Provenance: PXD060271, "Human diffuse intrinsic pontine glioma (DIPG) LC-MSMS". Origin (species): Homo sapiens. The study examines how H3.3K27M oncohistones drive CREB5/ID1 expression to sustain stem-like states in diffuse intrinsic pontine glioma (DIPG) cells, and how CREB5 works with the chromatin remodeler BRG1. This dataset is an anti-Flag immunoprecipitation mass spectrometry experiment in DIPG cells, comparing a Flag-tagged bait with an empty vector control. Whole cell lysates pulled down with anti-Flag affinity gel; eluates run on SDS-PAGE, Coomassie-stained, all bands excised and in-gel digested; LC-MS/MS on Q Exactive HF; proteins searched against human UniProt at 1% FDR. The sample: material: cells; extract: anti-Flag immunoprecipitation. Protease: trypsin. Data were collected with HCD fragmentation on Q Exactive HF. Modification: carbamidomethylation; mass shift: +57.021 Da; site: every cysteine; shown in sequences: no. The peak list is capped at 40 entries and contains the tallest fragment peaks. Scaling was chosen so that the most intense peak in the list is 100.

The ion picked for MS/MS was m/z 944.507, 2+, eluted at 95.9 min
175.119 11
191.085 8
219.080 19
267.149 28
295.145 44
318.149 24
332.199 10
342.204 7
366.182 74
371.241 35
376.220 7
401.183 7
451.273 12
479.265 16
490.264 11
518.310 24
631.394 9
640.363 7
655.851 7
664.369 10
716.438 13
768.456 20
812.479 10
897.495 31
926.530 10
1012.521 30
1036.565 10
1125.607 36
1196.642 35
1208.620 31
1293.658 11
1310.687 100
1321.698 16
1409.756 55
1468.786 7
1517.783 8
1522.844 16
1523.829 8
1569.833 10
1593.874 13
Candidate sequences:
1) FFALVNALDEHLFPVR 99%
Monoisotopic mass: 1887.0043 Da
Cleavages seen: 13 of 15
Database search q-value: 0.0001
Precursor neutral mass: 1886.999 Da
Residues the ladder does not order: P14-V15
Identified fragments: y1 at 175.12, a2 at 267.15, b2 at 295.15, FAL internal at 332.20, b3 at 366.18, y3 at 371.24, a4 at 451.27, b4 at 479.27, y4 at 518.31, y5 at 631.39, y11++ at 655.85, y6 at 768.46, y7 at 897.50, y8 at 1012.52, y9 at 1125.61, y10 at 1196.64, y11-NH3 at 1293.66, y11 at 1310.69, y12 at 1409.76, b13 at 1517.78, y13 at 1522.84, y14 at 1593.87